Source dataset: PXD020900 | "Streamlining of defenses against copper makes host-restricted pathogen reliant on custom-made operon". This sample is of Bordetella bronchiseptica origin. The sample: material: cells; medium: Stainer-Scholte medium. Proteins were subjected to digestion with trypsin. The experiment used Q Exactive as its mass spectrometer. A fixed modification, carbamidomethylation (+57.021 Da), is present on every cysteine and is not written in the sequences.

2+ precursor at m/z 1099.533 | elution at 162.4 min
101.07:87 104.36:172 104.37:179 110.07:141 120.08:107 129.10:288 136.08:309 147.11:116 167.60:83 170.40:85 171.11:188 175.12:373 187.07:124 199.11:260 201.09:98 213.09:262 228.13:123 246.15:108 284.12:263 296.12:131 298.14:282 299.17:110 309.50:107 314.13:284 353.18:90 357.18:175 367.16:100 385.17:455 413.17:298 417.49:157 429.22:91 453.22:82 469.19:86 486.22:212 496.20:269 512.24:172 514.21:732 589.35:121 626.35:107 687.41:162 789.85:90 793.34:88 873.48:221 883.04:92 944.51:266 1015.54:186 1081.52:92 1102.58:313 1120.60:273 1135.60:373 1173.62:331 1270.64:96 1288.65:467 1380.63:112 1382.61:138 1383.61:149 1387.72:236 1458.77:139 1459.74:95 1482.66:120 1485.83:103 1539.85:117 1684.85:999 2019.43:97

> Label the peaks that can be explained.
1684.85: y18, 514.21: b5, 1288.65: y14, 385.17: b4, 175.12: y1, 1173.62: y13, 1102.58: y12, 413.17: internal PDAE, 314.13: b3, 298.14: internal AEP, 496.20: b5-H2O, 944.51: y10, 284.12: internal PDA, 213.09: internal PD, 199.11: b2, 1387.72: y15, 873.48: y9, 486.22: a5, 171.11: a2, 1015.54: y11, 357.18: a4, 512.24: internal PEAVD, 687.41: y7, 1383.61: b15 13C, 1458.77: y16, 1382.61: b15, 296.12: b3-H2O, 187.07: internal DA, 246.15: y2, 367.16: b4-H2O, 201.09: internal AE, 1270.64: y14-H2O, 793.34: b8-H2O

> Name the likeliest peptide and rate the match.
TPDAEPEAVDASAAGESAGLIAR (0.99)

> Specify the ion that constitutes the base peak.
m/z 1684.85: y18, the last 18 residues (PEAVDASAAGESAGLIAR), charge 1+.